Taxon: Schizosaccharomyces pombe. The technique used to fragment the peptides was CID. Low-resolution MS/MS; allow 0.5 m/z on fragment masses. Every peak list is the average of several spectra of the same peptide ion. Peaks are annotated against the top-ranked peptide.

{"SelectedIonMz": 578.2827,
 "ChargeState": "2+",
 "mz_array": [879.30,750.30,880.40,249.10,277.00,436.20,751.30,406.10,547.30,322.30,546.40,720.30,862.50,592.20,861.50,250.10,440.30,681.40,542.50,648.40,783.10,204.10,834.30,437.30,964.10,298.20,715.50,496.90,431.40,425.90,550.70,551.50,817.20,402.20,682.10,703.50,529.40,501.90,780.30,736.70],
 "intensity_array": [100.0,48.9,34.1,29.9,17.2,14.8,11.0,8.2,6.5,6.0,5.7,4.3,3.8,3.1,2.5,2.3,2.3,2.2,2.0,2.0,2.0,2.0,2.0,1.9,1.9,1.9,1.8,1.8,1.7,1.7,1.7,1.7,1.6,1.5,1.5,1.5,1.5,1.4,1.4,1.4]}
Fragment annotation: 249.10 [a2] | 277.00 [b2] | 322.30 [y2] | 406.10 [b3] | 436.20 [y3] | 437.30 [y3 isotope] | 440.30 [y6^2] | 547.30 [y4-NH3] | 592.20 [b4] | 720.30 [b5] | 750.30 [y5] | 751.30 [y5 isotope] | 834.30 [b6] | 879.30 [y6] | 880.40 [y6 isotope]
Ranking:
1. YIEWQNFR (prob. 0.99)
Modified residues: none; Theoretical neutral mass: 1154.5509 Da; Bond coverage: 5 of 7; Organism: Schizosaccharomyces pombe; Order not fixed by the main ion series: Y1-I2, F7-R8